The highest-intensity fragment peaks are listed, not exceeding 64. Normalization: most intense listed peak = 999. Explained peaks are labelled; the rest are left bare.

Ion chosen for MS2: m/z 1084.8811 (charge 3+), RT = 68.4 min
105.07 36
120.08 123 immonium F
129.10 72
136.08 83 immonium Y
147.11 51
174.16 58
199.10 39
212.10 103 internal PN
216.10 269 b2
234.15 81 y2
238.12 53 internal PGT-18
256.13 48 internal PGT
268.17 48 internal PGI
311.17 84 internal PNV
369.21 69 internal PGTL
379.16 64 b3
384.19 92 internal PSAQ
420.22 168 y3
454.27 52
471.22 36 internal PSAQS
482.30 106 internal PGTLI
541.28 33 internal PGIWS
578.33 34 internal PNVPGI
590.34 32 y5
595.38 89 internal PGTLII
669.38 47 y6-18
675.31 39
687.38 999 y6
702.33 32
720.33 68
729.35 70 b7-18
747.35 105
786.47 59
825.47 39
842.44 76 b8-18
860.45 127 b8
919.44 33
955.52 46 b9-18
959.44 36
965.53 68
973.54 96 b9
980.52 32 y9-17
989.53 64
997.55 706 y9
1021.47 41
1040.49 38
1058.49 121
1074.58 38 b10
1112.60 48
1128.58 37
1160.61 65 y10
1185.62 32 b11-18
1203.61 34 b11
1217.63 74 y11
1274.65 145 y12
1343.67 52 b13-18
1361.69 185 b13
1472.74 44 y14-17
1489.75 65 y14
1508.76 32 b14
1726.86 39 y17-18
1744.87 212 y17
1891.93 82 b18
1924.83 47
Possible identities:
- SQYPGTLIITEGTFPSAQSGGYPNVPGIWSK (prob. 99%)
Bond coverage: 18 of 30
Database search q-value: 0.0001

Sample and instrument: The peptides come from proteins digested with trypsin.